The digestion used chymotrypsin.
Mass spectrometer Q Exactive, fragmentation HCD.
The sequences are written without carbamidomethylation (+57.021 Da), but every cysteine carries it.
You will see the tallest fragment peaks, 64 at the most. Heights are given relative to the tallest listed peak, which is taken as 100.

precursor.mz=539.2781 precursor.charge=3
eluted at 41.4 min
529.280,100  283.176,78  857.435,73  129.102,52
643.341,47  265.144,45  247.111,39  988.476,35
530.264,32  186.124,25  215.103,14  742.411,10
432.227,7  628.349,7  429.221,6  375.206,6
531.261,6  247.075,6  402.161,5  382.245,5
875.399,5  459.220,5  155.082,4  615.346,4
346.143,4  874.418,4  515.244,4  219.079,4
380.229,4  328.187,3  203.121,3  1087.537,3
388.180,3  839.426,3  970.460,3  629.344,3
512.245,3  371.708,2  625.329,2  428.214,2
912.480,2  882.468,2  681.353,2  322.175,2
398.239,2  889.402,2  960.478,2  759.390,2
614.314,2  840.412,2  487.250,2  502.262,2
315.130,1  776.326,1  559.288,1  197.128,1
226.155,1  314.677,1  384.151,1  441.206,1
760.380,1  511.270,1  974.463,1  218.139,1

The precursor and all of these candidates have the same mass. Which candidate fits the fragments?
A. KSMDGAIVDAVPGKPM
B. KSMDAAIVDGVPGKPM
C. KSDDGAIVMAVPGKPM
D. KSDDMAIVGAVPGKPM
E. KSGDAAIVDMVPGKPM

KSGDAAIVDMVPGKPM, choice E. Looking at matched b and y ions, we get 10 for A, 9 for B, 11 for C, 11 for D and 20 for E.

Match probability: 99%
Fragment ions:
529.280 → y5
283.176 → internal PGK
857.435 → b9
643.341 → b7
265.144 → y5(2+)
247.111 → y2
988.476 → b10
186.124 → internal GK
215.103 → internal VD
742.411 → b8
432.227 → y4
628.349 → y6
429.221 → b9(2+)
375.206 → y3
247.075 → internal DM
382.245 → internal VPGK
459.220 → b5
155.082 → internal PG
615.346 → a7
346.143 → internal VDM
874.418 → y8
219.079 → internal DM-CO
380.229 → internal PGKP
328.187 → internal IVD
1087.537 → b11
388.180 → b4
839.426 → b9-H2O
970.460 → b10-H2O
512.245 → b6-H2O
371.708 → b8(2+)
625.329 → b7-H2O
322.175 → b7(2+)
960.478 → a10
759.390 → y7
840.412 → b9-NH3
487.250 → y9(2+)
315.130 → internal GDAA
197.128 → internal VP
226.155 → internal KP
314.677 → y6(2+)
441.206 → b5-H2O